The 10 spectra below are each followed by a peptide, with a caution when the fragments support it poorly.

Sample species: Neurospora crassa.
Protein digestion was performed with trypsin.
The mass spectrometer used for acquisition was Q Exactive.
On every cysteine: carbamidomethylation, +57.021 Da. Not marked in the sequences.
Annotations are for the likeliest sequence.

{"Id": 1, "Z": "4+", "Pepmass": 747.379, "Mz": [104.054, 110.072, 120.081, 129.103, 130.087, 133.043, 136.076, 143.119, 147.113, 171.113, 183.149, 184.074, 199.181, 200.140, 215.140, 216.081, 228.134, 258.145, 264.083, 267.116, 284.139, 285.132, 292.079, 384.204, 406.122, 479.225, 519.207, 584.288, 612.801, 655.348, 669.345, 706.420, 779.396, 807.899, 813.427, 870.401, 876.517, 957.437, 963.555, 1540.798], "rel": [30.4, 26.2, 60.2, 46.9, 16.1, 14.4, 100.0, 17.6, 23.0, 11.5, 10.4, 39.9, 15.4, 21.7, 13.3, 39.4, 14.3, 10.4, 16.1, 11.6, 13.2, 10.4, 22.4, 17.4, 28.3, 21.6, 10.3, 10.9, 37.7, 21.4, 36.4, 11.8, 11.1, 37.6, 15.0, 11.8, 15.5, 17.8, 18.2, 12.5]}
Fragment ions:
104.054	Imm-M
110.072	Imm-H
120.081	Imm-F
129.103	y1-H2O
130.087	y1-NH3
136.076	Imm-Y
143.119	int(LG-CO)
147.113	y1
171.113	int(LG)
228.134	int(GGI)
258.145	int(SGI)
285.132	b5-NH3 2+
479.225	b8 2+
584.288	b10 2+
612.801	b11 2+
669.345	b12 2+
706.420	y6
779.396	b14 2+
807.899	b15 2+
870.401	b7
876.517	y8
957.437	b8
963.555	y9
ID: NMRPSFHSPLGLYGGIMYSGIDAFLLK with an M+2 precursor [fairly high]
Explained intensity: 65%
Protein: Electron transfer flavoprotein-ubiquinone oxidoreductase (NCU04768, Q7S640)

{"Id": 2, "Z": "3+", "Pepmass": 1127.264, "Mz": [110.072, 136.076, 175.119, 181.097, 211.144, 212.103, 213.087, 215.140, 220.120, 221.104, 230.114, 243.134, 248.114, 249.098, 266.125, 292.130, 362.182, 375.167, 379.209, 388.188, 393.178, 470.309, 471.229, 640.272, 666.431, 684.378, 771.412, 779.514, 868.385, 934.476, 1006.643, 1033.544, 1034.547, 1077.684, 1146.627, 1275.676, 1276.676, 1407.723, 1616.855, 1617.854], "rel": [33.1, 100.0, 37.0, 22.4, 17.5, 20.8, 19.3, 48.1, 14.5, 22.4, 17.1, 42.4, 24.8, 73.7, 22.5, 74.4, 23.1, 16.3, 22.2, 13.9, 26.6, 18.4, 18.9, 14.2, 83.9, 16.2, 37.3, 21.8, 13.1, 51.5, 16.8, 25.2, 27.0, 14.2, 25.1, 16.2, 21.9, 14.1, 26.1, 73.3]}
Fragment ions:
110.072	Imm-H
136.076	Imm-Y
175.119	y1
211.144	int(PL)
215.140	int(LE-CO)
243.134	int(LE)
248.114	b2-H2O
249.098	b2-NH3
266.125	b2
362.182	b3-NH3
379.209	b3
470.309	y4
640.272	b5-NH3
666.431	y6
779.514	y7
868.385	b7-NH3
1006.643	y9
1077.684	y10
1616.855	y28-H2O 2+
ID: QHLYDLDIVQLHGDEPLEWANLIPVPVVR with an M+1 precursor [medium]; QHLYDLDIVQ(+0.98)LHGDEPLEWANLIPVPVVR [very low]
The extra dalton could be deamidation or an isotope peak.
Protein: Multifunctional tryptophan biosynthesis protein (trp-1, P00908)

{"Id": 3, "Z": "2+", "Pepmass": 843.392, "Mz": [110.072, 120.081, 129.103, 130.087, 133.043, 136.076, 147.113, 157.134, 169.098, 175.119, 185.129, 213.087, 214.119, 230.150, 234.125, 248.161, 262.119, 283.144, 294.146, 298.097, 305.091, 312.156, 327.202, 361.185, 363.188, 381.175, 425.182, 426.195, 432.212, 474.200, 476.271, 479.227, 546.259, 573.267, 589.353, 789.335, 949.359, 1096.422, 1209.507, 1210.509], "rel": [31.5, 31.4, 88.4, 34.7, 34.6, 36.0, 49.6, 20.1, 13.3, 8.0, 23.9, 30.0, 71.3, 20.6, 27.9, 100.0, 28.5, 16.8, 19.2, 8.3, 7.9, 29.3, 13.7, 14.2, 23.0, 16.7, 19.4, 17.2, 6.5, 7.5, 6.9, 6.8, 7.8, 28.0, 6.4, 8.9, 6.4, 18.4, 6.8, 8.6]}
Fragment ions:
110.072	Imm-H
120.081	Imm-F
129.103	y1-H2O
130.087	y1-NH3
133.043	Imm-C(cam)
136.076	Imm-Y
147.113	y1
157.134	a2
185.129	b2
230.150	y2-H2O
248.161	y2
298.097	int(HC)
305.091	int(CGS)
363.188	y3
476.271	y4
589.353	y5
789.335	b7
949.359	b8
1096.422	b9
1209.507	b10
1210.509	b10 M+1
ID: LACGSYHCFIIDTK with an M+1 precursor [high]
Explained intensity: 60%
Protein: RCC1-like domain-containing protein (NCU05513, Q7S6S6)

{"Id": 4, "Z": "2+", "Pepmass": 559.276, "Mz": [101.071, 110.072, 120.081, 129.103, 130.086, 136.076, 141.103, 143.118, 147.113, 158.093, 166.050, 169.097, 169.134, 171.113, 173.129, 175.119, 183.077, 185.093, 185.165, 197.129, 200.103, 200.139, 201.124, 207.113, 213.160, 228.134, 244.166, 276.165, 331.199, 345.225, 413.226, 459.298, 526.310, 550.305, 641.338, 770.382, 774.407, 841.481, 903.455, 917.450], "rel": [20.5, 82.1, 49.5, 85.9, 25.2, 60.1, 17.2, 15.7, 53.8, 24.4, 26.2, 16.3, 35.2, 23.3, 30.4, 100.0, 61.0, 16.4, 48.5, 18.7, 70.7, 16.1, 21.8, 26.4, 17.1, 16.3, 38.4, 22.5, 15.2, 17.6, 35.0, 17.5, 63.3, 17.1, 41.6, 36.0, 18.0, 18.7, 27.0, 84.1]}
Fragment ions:
101.071	Imm-Q
110.072	Imm-H
120.081	Imm-F
158.093	y1-NH3
175.119	y1
183.077	b2-NH3
200.103	b2
276.165	y2
413.226	y3
526.310	y4
641.338	y5
770.382	y6
917.450	y7
ID: AQFEDLHTR with an M+1 precursor [high]
Explained intensity: 48%
Protein: L-type lectin-like domain-containing protein (NCU00162, Q7RXP6)

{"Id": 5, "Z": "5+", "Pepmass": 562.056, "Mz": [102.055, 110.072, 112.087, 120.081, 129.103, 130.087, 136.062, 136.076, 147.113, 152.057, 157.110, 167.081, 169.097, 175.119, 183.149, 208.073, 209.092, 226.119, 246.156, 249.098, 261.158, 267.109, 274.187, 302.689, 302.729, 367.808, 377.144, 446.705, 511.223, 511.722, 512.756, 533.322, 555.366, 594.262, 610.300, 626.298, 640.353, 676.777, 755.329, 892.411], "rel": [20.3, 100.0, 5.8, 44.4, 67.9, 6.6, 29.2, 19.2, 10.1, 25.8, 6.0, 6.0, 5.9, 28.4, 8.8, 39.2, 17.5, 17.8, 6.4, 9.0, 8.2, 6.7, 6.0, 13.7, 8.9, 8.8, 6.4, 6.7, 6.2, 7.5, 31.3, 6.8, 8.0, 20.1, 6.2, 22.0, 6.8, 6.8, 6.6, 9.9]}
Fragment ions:
102.055	Imm-E
110.072	Imm-H
112.087	Imm-R-NH3
157.110	y1-H2O
175.119	y1
226.119	int(PGA)
246.156	y2
446.705	b8 2+
511.223	b9 2+
511.722	b9 2+ M+1
555.366	y5
594.262	b11-H2O 2+
626.298	b6
676.777	b12 2+
755.329	b7
ID: REPGADEHEPSM(+15.99)VAGHEHTS(+79.97)PLVAR with an M+1 precursor [low]; REPGADEHEPS(+79.97)M(+15.99)VAGHEHTSPLVAR with an M+1 precursor [very low]; REPGADEHEPSM(+15.99)VAGHEHT(+79.97)SPLVAR with an M+1 precursor [very low]
Positional isomers that this scan does not fully resolve.

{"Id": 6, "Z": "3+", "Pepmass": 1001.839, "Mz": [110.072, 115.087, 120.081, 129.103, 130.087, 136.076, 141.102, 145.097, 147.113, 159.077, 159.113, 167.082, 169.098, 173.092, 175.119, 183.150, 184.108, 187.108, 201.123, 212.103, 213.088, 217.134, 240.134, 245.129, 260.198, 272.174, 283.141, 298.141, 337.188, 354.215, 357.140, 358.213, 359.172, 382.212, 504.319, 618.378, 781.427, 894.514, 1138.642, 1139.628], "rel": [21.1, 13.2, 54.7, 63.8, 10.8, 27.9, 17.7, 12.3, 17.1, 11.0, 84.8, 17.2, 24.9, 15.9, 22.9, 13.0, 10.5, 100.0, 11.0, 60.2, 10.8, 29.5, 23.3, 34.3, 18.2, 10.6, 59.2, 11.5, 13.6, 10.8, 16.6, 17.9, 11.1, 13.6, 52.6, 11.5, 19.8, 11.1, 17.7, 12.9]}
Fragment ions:
120.081	Imm-F
129.103	y1-H2O
130.087	y1-NH3
136.076	Imm-Y
147.113	y1
159.113	a2
169.098	b2-H2O
184.108	int(PN-CO)
187.108	b2
212.103	int(PN)
217.134	int(PF-CO)
245.129	int(PF)
260.198	y2
283.141	int(PNA)
358.213	int(PFI)
359.172	int(NPF)
382.212	int(PNAV)
504.319	y4
781.427	y6
894.514	y7
1138.642	y9
ID: SVLPNAVT(+79.97)TTRTSQDVNPFIYNPFLK with an M+1 precursor [very low]; SVLPNAVTTTRTS(+79.97)QDVNPFIYNPFLK with an M+1 precursor [very low]; SVLPNAVTTTRT(+79.97)SQDVNPFIYNPFLK with an M+1 precursor [very low]; SVLPNAVTT(+79.97)TRTSQDVNPFIYNPFLK with an M+1 precursor [very low]
Positional isomers that this scan does not fully resolve.

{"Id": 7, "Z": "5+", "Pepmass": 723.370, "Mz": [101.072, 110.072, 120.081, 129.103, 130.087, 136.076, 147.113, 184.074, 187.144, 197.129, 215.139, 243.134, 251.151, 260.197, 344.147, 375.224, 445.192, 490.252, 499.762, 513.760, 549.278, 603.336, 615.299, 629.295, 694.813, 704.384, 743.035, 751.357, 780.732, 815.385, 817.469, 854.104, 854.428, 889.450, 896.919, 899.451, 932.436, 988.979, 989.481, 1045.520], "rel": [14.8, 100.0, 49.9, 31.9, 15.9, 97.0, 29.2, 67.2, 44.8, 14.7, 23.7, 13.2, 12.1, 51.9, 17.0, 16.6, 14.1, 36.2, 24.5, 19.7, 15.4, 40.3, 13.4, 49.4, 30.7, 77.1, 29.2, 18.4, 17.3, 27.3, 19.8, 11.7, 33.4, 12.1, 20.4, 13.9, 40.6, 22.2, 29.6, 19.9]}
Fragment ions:
101.072	Imm-Q
110.072	Imm-H
120.081	Imm-F
129.103	y1-H2O
130.087	y1-NH3
136.076	Imm-Y
147.113	y1
187.144	int(LT-CO)
197.129	int(LT-H2O)
215.139	int(LT)
251.151	int(LH)
260.197	y2
344.147	int(IDD)
375.224	y3
445.192	int(TIDD)
490.252	y4
513.760	b9 2+
549.278	b10 2+
603.336	y5
629.295	b11 2+
694.813	b12 2+
704.384	y6
743.035	b19 3+
751.357	b13 2+
780.732	b20 3+
815.385	b14 2+
817.469	y7
889.450	b8
896.919	b15 2+
932.436	b16 2+
988.979	b17 2+
989.481	b17 2+ M+1
1045.520	b18 2+
ID: DRFVLSNGHACMLQYALLHLYGYALTIDDLK with an M+2 precursor [high]
Explained intensity: 86%
Protein: Transketolase (NCU01328, F5HDV2)

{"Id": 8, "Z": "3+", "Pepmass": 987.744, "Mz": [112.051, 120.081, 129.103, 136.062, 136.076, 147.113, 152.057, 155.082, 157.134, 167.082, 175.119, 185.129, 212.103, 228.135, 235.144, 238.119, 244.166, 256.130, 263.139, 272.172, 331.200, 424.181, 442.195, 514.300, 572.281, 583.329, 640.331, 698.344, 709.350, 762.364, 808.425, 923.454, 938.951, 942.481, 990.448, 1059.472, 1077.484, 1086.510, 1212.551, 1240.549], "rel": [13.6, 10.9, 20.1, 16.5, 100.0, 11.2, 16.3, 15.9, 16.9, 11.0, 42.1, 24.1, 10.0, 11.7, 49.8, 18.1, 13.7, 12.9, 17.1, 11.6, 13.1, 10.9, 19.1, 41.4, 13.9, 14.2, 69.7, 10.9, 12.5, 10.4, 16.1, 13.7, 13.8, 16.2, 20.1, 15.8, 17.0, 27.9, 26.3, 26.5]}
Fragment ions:
120.081	Imm-F
136.076	Imm-Y
175.119	y1
238.119	int(PGT-H2O)
256.130	int(PGT)
442.195	int(PGTAD)
514.300	y4
698.344	y6-H3PO4
990.448	b9
1059.472	b10-H2O
1077.484	b10
1212.551	a11
1240.549	b11
ID: RTQTEATSDSYPGTADAS(+79.97)PFDS(+79.97)PLER with an M+2 precursor [fairly high]; RTQTEATSDSYPGT(+79.97)ADASPFDS(+79.97)PLER with an M+2 precursor [very low]
Positional isomers that this scan does not fully resolve.
Explained intensity: 42%
Protein: Delta-12 fatty acid desaturase (ods, Q7S463)

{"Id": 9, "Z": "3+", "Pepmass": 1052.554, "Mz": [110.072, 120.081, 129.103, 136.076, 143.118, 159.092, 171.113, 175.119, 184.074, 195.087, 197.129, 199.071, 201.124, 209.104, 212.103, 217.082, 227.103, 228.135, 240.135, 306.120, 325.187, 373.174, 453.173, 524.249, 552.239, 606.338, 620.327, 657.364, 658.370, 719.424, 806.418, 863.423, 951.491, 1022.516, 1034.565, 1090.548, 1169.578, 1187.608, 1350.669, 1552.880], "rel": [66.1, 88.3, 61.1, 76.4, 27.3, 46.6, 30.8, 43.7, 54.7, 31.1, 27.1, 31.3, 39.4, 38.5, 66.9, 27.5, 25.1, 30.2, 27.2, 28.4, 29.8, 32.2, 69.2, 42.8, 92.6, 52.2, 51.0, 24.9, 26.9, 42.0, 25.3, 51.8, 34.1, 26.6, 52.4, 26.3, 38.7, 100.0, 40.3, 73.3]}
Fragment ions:
110.072	Imm-H
129.103	y1-H2O
136.076	Imm-Y
159.092	Imm-W
209.104	b2
325.187	int(PNL)
373.174	int(TGVD)
606.338	b6
620.327	y6
719.424	b7
863.423	y8
1034.565	b10
1090.548	y10
1187.608	y11
1350.669	y12
ID: AHLANVLSEVTGVDTAIIYPNLGWTSGLDK with an M+1 precursor [fairly high]
Explained intensity: 43%
Protein: arginine--tRNA ligase (NCU08195, Q7S3P2)

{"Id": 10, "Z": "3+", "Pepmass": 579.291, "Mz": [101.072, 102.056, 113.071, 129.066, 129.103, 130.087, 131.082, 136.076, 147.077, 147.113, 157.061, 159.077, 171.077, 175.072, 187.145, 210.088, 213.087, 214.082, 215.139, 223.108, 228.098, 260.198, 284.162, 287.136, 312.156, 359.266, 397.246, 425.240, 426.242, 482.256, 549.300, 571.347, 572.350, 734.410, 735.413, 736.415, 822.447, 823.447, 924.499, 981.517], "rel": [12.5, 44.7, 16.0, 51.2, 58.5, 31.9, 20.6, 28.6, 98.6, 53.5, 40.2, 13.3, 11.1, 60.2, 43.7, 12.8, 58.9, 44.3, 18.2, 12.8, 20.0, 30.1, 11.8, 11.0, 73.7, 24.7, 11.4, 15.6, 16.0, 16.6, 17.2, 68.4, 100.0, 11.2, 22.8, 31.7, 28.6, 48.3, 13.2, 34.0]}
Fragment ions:
102.056	Imm-E
129.103	a2
130.087	y1-NH3
147.113	y1
ID: VGGGPFKTEDLEEAGTK with an M+1 precursor [low]